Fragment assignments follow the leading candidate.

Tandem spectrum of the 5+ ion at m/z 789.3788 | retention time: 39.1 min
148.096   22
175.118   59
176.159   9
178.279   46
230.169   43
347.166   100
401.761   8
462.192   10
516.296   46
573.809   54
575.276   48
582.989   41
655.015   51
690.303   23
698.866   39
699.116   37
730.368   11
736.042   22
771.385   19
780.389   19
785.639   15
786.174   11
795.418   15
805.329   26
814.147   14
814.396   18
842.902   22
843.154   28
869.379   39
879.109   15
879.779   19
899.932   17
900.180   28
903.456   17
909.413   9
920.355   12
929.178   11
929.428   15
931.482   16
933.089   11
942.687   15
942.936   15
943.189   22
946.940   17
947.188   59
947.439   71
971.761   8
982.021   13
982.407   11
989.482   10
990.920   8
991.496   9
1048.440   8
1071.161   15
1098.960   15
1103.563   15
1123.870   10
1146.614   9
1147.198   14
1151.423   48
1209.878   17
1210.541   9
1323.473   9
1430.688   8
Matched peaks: 175.118: y1 +R; 347.166: y3 +GD; 462.192: y4 +D; 575.276: y5 +I; 690.303: y6 +D; 805.329: y7 +D; 920.355: y8 +D; 1151.423: y10 +AC[Carbamidomethyl]; 1323.473: y12 +GD; 869.379: y14^2 +GK[TMT6plex]; 990.920: y16^2 +QD; 1048.440: y17^2 +D; 1098.960: y18^2 +T; 933.089: y21^3 +QK[TMT6plex]D; 401.761: b3^2 +[TMT6plex]-SQK[TMT6plex]; 516.296: b5^2 +ND; 1146.614: b6 +D; 573.809: b6^2; 582.989: b9^3 +QK[TMT6plex]D; 982.021: b11^2 +TD; 655.015: b11^3; 1103.563: b13^2 +QD; 736.042: b13^3; 931.482: b17^3; 982.407: y16-NH3^2; 230.169: whole tag
First choice: [TMT6plex]-SQK[TMT6plex]NDDQK[TMT6plex]DTDQDGK[TMT6plex]GDAC[Carbamidomethyl]DDDIDGDR (confidence 99%)
PTMs: a TMT 6/10/11-plex tag on the N-terminus, a TMT 6/10/11-plex tag on K3, a TMT 6/10/11-plex tag on K8, a TMT 6/10/11-plex tag on K15 and carbamidomethylation on C19; Backbone bonds with an ion: 16 of 26; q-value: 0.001; Observed mass: 3941.858 Da

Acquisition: Species in the dataset: Canis lupus familiaris and Angiostrongylus vasorum. Experimental condition: material: plasma (citrate); health: healthy; tmt channels: Angiostrongylus vasorum ESP-treated and PBS control, 5 dogs each; extract: post-polymer N-terminal peptides (TAILS). Proteins were cut into peptides with trypsin. Fragmentation: HCD; instrument: Orbitrap Fusion Lumos.